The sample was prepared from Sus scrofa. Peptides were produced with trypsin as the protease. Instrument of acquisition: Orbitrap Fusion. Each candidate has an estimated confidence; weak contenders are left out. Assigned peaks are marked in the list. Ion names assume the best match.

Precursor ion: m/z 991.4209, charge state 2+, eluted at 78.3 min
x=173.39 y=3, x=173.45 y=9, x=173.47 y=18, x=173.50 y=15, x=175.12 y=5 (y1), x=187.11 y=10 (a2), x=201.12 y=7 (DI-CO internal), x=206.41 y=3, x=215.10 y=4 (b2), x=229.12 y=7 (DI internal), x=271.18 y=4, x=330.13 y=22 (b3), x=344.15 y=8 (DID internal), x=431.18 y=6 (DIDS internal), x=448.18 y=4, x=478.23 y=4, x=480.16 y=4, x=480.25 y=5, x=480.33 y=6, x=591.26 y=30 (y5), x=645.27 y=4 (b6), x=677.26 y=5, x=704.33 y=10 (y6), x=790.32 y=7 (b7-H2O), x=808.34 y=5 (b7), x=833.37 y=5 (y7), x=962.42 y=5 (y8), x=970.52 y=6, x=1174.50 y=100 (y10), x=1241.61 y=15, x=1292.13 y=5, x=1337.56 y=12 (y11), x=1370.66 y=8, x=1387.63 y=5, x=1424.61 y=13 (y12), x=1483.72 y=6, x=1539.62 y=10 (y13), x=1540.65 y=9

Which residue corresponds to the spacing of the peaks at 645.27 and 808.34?
The gap is 163.07, which matches tyrosine (Y), residue mass 163.06.

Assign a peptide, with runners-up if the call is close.
DVDIDSYPDEELPC(cm)SAR (confident)

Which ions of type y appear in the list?
y1, y5, y6, y7, y8, y10, y11, y12 and y13.

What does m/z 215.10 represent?
m/z 215.10 corresponds to b2, i.e. the first 2 residues (DV), charge 1+.

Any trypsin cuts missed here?
No, none.